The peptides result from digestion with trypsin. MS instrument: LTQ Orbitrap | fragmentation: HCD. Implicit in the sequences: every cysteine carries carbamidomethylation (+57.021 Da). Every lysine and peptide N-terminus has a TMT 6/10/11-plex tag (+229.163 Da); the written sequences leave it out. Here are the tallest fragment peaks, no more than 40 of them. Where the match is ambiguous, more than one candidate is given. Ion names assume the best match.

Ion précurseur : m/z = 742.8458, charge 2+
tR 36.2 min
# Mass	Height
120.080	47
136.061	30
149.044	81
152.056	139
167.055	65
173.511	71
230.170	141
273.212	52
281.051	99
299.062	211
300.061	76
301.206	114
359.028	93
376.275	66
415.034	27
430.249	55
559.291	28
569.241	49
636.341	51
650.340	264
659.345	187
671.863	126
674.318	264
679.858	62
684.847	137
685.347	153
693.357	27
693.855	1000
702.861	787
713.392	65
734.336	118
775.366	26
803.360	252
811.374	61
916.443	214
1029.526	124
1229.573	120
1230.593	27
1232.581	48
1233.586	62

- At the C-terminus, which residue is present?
  Serine, i.e. S.

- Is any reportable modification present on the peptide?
  Yes. To be listed: phosphorylation on S10.

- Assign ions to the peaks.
  569.241 (y4) | 811.374 (y6 +EI) | 301.206 (b1 +A) | 430.249 (b2 +E) | 559.291 (b3 +E) | 674.318 (b4 +D) | 803.360 (b5 +E) | 916.443 (b6 +I) | 1029.526 (b7 +L) | 650.340 (b9(2+) +NR) | 713.392 (y6-98) | 273.212 (a1) | 775.366 (a5) | 693.855 (precursor-98(2+)) | 734.336 (precursor-17(2+)) | 230.170 (whole tag)

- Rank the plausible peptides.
  1. AEEDEILNRS(+79.97), very high, 99%

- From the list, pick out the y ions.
  y4 and y6.